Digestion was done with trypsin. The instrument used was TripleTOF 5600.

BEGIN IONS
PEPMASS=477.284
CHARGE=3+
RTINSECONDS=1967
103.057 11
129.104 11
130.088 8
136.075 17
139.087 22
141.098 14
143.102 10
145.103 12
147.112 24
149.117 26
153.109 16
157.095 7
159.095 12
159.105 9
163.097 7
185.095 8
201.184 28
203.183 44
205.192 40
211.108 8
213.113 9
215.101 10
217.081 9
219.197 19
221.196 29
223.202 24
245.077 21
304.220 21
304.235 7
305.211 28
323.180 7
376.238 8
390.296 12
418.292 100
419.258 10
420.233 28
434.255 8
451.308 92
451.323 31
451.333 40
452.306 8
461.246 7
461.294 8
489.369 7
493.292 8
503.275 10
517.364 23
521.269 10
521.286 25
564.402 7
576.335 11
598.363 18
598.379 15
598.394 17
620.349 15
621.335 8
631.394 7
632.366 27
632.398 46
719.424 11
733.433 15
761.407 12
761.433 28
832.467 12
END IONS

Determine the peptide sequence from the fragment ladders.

In neutral form, the 3+ precursor at m/z 477.284 has a mass of 1428.830 Da.

Beginning at a proton (1.007), read the b ions from the N-terminus:
b1 418.292: +417.285 = L/I with the terminal +304.21
b2 517.364: +99.072 = V
b3 632.398: +115.034 = D
b4 761.433: +129.035 = E
b5 832.467: +71.034 = A
From the final b ion to the full peptide (MH+, water subtracted): 579.36 = possibly F + K(+304.21) (order not shown)

So far the sequence reads [iTRAQ8plex]-LVDEA<gap 579.36>, with masses in place of the unread parts. Read L as L or I.

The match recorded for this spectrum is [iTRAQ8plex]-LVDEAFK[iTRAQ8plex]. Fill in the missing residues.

FK[iTRAQ8plex] accounts for the 579.36 gap (calc. 579.369).
Total: 1428.844 Da calculated, 1428.830 Da from the precursor.

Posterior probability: 99%
Annotation: 305.21 = intact tag, 390.30 = a1, 418.29 = b1, 451.32 = y1, 489.37 = a2, 517.36 = b2, 598.39 = y2, 632.40 = b3, 733.43 = a4, 761.43 = b4, 832.47 = b5